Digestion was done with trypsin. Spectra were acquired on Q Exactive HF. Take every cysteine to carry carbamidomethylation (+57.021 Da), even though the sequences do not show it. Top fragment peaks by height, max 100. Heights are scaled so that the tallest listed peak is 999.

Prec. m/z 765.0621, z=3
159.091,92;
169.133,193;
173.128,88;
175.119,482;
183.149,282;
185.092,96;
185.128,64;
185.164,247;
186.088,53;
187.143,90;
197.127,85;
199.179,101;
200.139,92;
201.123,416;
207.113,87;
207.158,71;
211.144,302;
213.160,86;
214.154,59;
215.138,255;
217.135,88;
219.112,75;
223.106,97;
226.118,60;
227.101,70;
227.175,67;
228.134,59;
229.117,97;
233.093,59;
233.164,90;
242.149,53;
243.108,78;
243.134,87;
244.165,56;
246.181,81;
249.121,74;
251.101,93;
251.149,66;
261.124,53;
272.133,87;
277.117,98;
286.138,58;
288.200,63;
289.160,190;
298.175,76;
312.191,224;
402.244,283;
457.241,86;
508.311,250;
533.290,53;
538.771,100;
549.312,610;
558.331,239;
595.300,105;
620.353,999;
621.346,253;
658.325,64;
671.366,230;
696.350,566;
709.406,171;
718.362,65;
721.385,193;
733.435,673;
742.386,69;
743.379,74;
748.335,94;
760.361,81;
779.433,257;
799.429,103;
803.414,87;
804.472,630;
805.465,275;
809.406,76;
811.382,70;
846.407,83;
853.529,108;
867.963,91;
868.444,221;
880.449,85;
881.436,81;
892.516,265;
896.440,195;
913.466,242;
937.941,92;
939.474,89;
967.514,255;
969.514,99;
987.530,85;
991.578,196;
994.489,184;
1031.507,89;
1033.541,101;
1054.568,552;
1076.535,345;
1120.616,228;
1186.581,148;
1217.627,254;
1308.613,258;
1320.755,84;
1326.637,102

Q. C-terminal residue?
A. R = arginine.

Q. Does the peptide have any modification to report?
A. No reportable modification.

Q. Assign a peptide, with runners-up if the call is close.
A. PITPVYQNYYSYAIAFLNR - secure

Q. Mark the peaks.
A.
mz,ion
169.13,internal-PV-CO
175.12,y1
183.15,a2
185.13,internal-AI
187.14,internal-IT-CO
197.13,internal-PV
200.14,internal-LN-CO
211.14,b2
215.14,internal-IT
219.11,internal-AF
223.11,internal-YS-CO
228.13,internal-LN
233.09,internal-YS-H2O
243.11,internal-QN
251.10,internal-YS
272.13,y2-NH3
289.16,y2
298.18,internal-TPV
312.19,b3
402.24,y3
508.31,b5
549.31,y4
620.35,y5
671.37,b6
733.44,y6
799.43,b7
804.47,y7
896.44,b8-NH3
913.47,b8
1054.57,y9
1076.54,b9
1217.63,y10
1308.61,b11-H2O
1326.64,b11

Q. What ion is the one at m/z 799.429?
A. Ion b7 is the peak at m/z 799.429: the first 7 residues (PITPVYQ), charge 1+.